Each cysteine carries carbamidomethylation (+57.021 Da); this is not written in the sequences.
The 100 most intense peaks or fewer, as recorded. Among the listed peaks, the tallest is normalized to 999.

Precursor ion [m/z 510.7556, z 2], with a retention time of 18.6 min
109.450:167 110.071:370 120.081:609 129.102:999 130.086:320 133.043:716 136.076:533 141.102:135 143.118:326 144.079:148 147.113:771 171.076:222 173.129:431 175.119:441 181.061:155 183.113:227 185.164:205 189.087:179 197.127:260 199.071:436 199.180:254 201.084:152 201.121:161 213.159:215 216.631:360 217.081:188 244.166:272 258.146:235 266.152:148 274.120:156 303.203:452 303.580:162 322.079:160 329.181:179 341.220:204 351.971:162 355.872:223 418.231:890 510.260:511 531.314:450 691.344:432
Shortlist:
  ESLCIDGVK [0.99]
Formula: C42H73N11O16S
Calculated monoisotopic mass: 1019.4957 Da
Precursor mass error: +0.9 ppm
Share of listed intensity explained: 43%
Bond coverage: 6 of 8
Measured neutral mass: 1019.497 Da
Peak labels:
m/z 147.113: y1 +K
m/z 303.203: y3 +GV
m/z 418.231: y4 +D
m/z 531.314: y5 +I
m/z 691.344: y6 +C
m/z 217.081: b2 +ES
m/z 129.102: y1-H2O
m/z 130.086: y1-NH3
m/z 199.071: b2-H2O
m/z 189.087: a2
m/z 133.043: immonium C(cam)

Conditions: Sample species: Anncaliia algerae. The study sought new polar tube proteins of the microsporidian Anncaliia algerae. Polar tubes were purified from germinated spores, and their proteins were extracted in three ways (total extract, SDS extract, and sequential SDS then DTT extract) and identified by LC-MS/MS. Experimental condition: material: purified polar tubes from germinated spores; extract: total extract: 2.5% SDS with 100 mM DTT. Peptides were produced with trypsin as the protease. Spectra from Q Exactive HF, fragmentation method HCD.